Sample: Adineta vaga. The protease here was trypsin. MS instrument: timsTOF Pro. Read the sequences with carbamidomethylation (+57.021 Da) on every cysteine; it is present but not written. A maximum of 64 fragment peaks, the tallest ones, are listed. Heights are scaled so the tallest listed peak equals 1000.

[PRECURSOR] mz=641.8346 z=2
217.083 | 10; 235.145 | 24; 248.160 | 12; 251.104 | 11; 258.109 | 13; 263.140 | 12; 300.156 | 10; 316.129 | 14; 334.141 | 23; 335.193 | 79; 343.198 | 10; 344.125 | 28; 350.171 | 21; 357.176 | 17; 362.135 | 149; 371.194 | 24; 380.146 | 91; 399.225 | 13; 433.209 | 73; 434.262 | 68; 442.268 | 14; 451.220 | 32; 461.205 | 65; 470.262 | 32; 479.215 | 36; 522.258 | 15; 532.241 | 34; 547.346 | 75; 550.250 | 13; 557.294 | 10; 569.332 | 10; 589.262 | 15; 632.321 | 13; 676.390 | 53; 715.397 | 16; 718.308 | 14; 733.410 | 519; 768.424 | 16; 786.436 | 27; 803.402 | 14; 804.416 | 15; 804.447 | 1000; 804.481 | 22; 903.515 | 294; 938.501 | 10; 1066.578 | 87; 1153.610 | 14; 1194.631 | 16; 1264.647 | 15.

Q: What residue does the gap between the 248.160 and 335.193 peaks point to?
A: The spacing of 87.033 matches serine (S), whose residue mass is 87.032.

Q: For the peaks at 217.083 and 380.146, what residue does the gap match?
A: A gap of 163.063 fits tyrosine (Y), residue mass 163.063.

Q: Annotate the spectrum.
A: 248.160 = y2, 335.193 = y3, 434.262 = y4, 547.346 = y5, 676.390 = y6, 733.410 = y7, 804.447 = y8, 903.515 = y9, 1066.578 = y10, 1153.610 = y11, 217.083 = b2, 380.146 = b3, 479.215 = b4, 550.250 = b5, 715.397 = y7-18, 786.436 = y8-18, 362.135 = b3-18, 461.205 = b4-18, 532.241 = b5-18, 589.262 = b6-18, 718.308 = b7-18, 451.220 = a4, 522.258 = a5, 235.145 = int YV-28, 251.104 = int SY, 258.109 = int AGE, 263.140 = int YV, 300.156 = int GEI, 350.171 = int SYV, 357.176 = int VAGE, 371.194 = int AGEI, 399.225 = int GEIV

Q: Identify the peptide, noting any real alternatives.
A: ESYVAGEIVSTK
Probability correct: 99%

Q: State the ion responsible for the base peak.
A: mz=804.447; ion=y8; description=the last 8 residues (AGEIVSTK), charge 1+

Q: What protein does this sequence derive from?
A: Myosin heavy chain (EDS130_LOCUS32064, A0A815FLX4, Adineta ricciae), residues 47 to 58.

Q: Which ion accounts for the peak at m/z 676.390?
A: The ion y6 accounts for m/z 676.390: the last 6 residues (EIVSTK), charge 1+.

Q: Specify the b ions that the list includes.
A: b2, b3, b4 and b5.